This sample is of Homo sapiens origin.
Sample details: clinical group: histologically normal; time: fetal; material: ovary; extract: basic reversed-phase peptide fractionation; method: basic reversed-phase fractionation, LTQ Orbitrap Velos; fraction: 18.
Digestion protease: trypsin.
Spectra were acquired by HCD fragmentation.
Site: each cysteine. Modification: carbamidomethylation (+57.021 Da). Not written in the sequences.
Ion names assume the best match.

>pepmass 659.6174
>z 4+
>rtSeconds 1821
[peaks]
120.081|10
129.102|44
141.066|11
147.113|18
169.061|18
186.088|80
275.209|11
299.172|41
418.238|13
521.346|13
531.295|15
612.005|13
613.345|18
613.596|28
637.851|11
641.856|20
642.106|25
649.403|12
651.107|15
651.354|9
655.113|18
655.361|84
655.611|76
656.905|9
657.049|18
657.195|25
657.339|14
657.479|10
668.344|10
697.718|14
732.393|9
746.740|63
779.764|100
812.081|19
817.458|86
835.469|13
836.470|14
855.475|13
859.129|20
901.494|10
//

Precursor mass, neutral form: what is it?
2634.440 Da, where the mass equals 4 times (m/z − 1.00728).

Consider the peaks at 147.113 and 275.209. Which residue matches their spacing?
The interval measures 128.096 and matches lysine (K), residue mass 128.095.

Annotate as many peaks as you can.
immonium F 120.081; y1-H2O 129.102; y1 147.113; b2-NH3 169.061; b2 186.088; y2 275.209; b3 299.172; y7^2+ 418.238; y4 521.346; y13^3+ 531.295; y15^3+ 612.005; y20^4+ 613.345; y20^4+ isotope 613.596; y21^4+ 641.856; y21^4+ isotope 642.106; y5 649.403; precursor-H2O^4+ 655.113; precursor-NH3^4+ 655.361; precursor-NH3^4+ isotope 655.611; y11^2+ 668.344; y17^3+ 697.718; y12^2+ 732.393; y18^3+ 746.740; y19^3+ 779.764; y20^3+ 817.458; y7 835.469; b14^2+ 836.470; y21^3+ 855.475

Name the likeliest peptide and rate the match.
ANLVFKEIEKKLEEEGEQFVKK [very strong]